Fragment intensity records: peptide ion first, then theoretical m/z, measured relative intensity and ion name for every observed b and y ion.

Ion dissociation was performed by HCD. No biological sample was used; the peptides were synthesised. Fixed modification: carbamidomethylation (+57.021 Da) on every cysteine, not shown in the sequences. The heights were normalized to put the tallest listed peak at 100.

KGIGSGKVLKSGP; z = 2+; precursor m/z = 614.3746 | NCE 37
116.071: 100 "y1", 173.092: 72 "y2", 186.124: 37 "b2", 260.124: 38 "y3",
299.208: 27 "b3", 356.229: 9 "b4", 388.219: 47 "y4", 420.769: 6 "b9 2+",
436.764: 5 "y9 2+", 443.261: 14 "b5", 465.274: 11 "y10 2+", 484.816: 34 "b10 2+",
500.283: 16 "b6", 501.303: 32 "y5", 521.816: 12 "y11 2+", 528.332: 25 "b11 2+",
550.327: 19 "y12 2+", 556.843: 36 "b12 2+", 600.372: 12 "y6", 628.378: 31 "b7",
727.446: 34 "b8", 728.466: 11 "y7", 785.488: 8 "y8", 840.530: 64 "b9",
872.520: 13 "y9", 929.541: 33 "y10", 968.625: 18 "b10", 1042.625: 8 "y11",
1055.657: 7 "b11", 1099.647: 22 "y12", 1112.679: 4 "b12"

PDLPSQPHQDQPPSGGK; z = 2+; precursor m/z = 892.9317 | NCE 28
147.113: 4 "y1", 213.087: 17 "b2", 326.171: 15 "b3", 445.241: 15 "y5",
542.293: 72 "y6", 638.307: 32 "y12 2+", 638.314: 32 "b6", 670.352: 27 "y7",
730.350: 66 "y14 2+", 786.892: 100 "y15 2+", 913.437: 8 "y9", 1115.512: 19 "b10",
1147.549: 50 "y11", 1243.570: 31 "b11", 1459.692: 7 "y14"

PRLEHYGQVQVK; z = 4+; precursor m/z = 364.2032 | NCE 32
147.113: 87 "y1", 237.158: 6 "y4 2+", 246.181: 37 "y2", 254.161: 11 "b2",
285.149: 4 "b7 3+", 317.177: 85 "b5 2+", 374.240: 16 "y3", 398.709: 43 "b6 2+",
411.229: 10 "y7 2+", 427.219: 100 "b7 2+", 473.308: 10 "y4", 491.249: 82 "b8 2+",
496.288: 40 "b4", 540.783: 13 "b9 2+", 633.347: 95 "b5", 796.410: 7 "b6",
853.432: 19 "b7"

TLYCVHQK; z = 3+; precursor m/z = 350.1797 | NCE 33
147.113: 34 "y1", 206.619: 2 "y3 2+", 215.139: 12 "b2", 275.171: 44 "y2",
336.168: 15 "y5 2+", 378.202: 6 "b3", 412.230: 100 "y3", 417.700: 10 "y6 2+",
511.299: 49 "y4", 671.329: 95 "y5", 834.393: 20 "y6"

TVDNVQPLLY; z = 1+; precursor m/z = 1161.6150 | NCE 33
182.081: 5 "y1", 201.123: 37 "b2", 295.165: 51 "y2", 316.150: 22 "b3",
408.249: 5 "y3", 430.193: 70 "b4", 505.302: 64 "y4", 529.262: 100 "b5",
633.361: 6 "y5", 657.320: 10 "b6", 754.373: 3 "b7", 867.457: 4 "b8",
980.541: 2 "b9"

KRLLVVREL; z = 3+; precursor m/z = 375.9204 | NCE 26
132.102: 2 "y1", 199.647: 1 "b3 2+", 256.189: 5 "b4 2+", 258.661: 3 "y4 2+",
285.203: 1 "b2", 305.724: 3 "b5 2+", 308.195: 3 "y5 2+", 398.287: 2 "b3",
417.246: 23 "y3", 497.830: 1 "b8 2+", 499.329: 11 "y8 2+", 511.371: 9 "b4",
516.314: 100 "y4", 610.440: 3 "b5", 615.382: 45 "y5", 728.466: 3 "y6",
841.551: 1 "y7"

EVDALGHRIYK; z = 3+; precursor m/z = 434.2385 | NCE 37
147.113: 100 "y1", 310.176: 31 "y2", 358.714: 19 "y5 2+", 387.224: 62 "y6 2+",
443.767: 54 "y7 2+", 479.285: 21 "y8 2+", 536.799: 24 "y9 2+", 579.361: 26 "y4",
716.420: 28 "y5", 773.442: 99 "y6"

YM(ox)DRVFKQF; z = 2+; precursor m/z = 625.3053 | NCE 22
166.086: 3 "y1", 294.145: 31 "y2", 311.106: 3 "b2", 412.742: 2 "y6 2+",
422.240: 9 "y3", 426.133: 5 "b3", 478.737: 13 "b7 2+", 542.766: 100 "b8 2+",
543.774: 5 "y8 2+", 569.308: 5 "y4", 582.234: 3 "b4", 668.377: 1 "y5",
681.302: 9 "b5", 824.478: 4 "y6", 828.371: 19 "b6", 939.505: 6 "y7",
956.466: 80 "b7"

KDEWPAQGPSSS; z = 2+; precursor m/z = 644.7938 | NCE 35
106.050: 15 "y1", 193.082: 49 "y2", 244.129: 72 "b2", 280.114: 5 "y3",
373.172: 22 "b3", 377.167: 71 "y4", 434.188: 80 "y5", 456.714: 17 "b8 2+",
559.251: 100 "b4", 562.247: 22 "y6", 633.284: 11 "y7", 656.304: 14 "b5",
727.341: 34 "b6", 730.337: 98 "y8", 855.400: 49 "b7", 912.421: 54 "b8",
916.416: 8 "y9", 1096.506: 12 "b10"

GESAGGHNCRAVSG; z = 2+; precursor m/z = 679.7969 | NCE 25
187.071: 3 "b2", 479.220: 4 "y9 2+", 507.730: 11 "y10 2+", 513.712: 9 "b10 2+",
543.249: 5 "y11 2+", 549.231: 21 "b11 2+", 586.765: 32 "y12 2+", 596.242: 5 "b7",
598.765: 100 "b12 2+", 642.281: 32 "b13 2+", 649.309: 5 "y6", 710.285: 3 "b8",
763.352: 12 "y7", 900.410: 4 "y8", 957.432: 5 "y9", 1014.453: 16 "y10"

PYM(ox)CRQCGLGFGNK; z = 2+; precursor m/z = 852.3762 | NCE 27
261.123: 41 "b2", 318.177: 66 "y3", 465.246: 35 "y4", 522.267: 68 "y5",
692.373: 50 "y7", 722.302: 100 "b12 2+", 722.318: 100 "y12 2+", 779.323: 63 "b13 2+",
1069.401: 31 "b8", 1182.485: 66 "b9", 1386.575: 56 "b11", 1443.597: 33 "b12",
1443.629: 33 "y12"

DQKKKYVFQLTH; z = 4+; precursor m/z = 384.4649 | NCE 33
129.066: 2 "y2 2+", 156.077: 100 "y1", 185.608: 2 "y3 2+", 244.093: 7 "b2",
249.637: 1 "y4 2+", 257.124: 38 "y2", 314.692: 1 "b5 2+", 346.531: 1 "b8 3+",
370.208: 18 "y3", 396.224: 5 "b6 2+", 431.256: 2 "y10 3+", 445.758: 13 "b7 2+",
498.267: 2 "y4", 500.283: 1 "b4", 519.293: 6 "b8 2+", 583.322: 1 "b9 2+",
628.378: 1 "b5", 645.336: 1 "y5", 791.441: 1 "b6", 890.509: 1 "b7"

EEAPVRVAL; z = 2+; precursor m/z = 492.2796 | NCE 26
132.102: 13 "y1", 203.139: 10 "y2", 259.092: 24 "b2", 302.207: 1 "y3",
327.719: 85 "y6 2+", 330.130: 7 "b3", 363.237: 16 "y7 2+", 391.214: 1 "b7 2+",
426.732: 2 "b8 2+", 458.309: 16 "y4", 557.377: 11 "y5", 654.430: 100 "y6",
682.352: 1 "b6", 725.467: 48 "y7", 781.420: 2 "b7", 852.457: 3 "b8",
854.509: 2 "y8"